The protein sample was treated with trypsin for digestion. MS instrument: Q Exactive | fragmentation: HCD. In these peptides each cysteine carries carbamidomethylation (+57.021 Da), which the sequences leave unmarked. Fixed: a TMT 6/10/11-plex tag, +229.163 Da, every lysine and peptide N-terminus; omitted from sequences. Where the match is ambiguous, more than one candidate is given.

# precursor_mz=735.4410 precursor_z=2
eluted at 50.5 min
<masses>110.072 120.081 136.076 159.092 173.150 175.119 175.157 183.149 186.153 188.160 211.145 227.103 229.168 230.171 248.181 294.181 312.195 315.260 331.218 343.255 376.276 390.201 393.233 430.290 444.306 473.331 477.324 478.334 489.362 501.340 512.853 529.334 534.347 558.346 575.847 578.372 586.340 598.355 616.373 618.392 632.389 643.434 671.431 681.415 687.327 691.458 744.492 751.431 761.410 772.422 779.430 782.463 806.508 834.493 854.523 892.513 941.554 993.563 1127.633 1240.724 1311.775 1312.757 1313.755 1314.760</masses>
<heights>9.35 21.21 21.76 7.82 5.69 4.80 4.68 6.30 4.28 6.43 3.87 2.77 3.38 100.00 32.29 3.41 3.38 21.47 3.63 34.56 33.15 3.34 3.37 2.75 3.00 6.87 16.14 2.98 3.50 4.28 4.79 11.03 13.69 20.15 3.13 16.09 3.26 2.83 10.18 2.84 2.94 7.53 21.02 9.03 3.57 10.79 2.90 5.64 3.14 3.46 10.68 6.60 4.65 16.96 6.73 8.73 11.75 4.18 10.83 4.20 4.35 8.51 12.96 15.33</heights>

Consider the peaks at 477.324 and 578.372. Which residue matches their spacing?
The observed gap, 101.048, agrees with the residue mass of threonine (T), 101.048.

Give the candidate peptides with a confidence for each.
LWSYLTTK (prob. 99%)

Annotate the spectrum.
376.276: y1+, 477.324: y2+, 578.372: y3+, 691.458: y4+, 854.523: y5+, 941.554: y6+, 1127.633: y7+, 343.255: b1+, 529.334: b2+, 616.373: b3+, 779.430: b4+, 892.513: b5+, 993.563: b6+, 598.355: b3-H2O+, 315.260: a1+, 501.340: a2+, 751.431: a4+, 136.076: immonium Y, 159.092: immonium W, 230.171: cleaved tag